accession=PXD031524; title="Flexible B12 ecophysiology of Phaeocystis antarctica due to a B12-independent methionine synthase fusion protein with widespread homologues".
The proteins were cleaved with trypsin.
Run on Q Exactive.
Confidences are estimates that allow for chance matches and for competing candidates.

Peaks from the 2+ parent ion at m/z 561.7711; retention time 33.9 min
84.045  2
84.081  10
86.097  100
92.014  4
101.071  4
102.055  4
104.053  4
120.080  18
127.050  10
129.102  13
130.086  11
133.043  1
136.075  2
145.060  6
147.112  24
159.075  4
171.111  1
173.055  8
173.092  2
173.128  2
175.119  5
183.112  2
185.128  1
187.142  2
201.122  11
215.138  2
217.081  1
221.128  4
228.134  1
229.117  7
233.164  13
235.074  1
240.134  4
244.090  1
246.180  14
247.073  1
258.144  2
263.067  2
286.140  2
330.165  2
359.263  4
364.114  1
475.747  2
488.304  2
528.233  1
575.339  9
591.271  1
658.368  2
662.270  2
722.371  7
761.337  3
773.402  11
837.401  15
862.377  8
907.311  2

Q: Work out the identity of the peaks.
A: y1 = 147.112, y2 = 246.180, y3 = 359.263, y4 = 488.304, y5 = 575.339, y6 = 722.371, y7 = 837.401, y8^2 = 475.747, b2 = 173.055, b3 = 286.140, y1-H2O = 129.102, y1-NH3 = 130.086, y7-CH4SO = 773.402, a2 = 145.060, a3 = 258.144, internal DL-CO = 201.122, internal SE = 217.081, internal DL = 229.117, internal M[Oxidation]S = 235.074, internal DM[Oxidation] = 263.067, internal SEI = 330.165, internal M[Oxidation]SE = 364.114, immonium E-H2O = 84.045, immonium K-NH3 = 84.081, immonium L/I = 86.097, immonium E = 102.055, immonium M = 104.053

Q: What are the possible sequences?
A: GDLDM[Oxidation]SEIVK
P(correct): 99%
Next best: n/a

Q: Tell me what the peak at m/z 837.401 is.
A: You are looking at y7 at m/z 837.401, which corresponds to the last 7 residues (DMSEIVK), charge 1+.

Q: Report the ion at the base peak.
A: Peak m/z 86.097 -> immonium L/I: the immonium ion of leucine or isoleucine.

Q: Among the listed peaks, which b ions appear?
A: b2 and b3.

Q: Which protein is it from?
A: ADF-H domain-containing protein (PANT1444_LOCUS8594, A0A7S0HIW0), residues 124 to 133.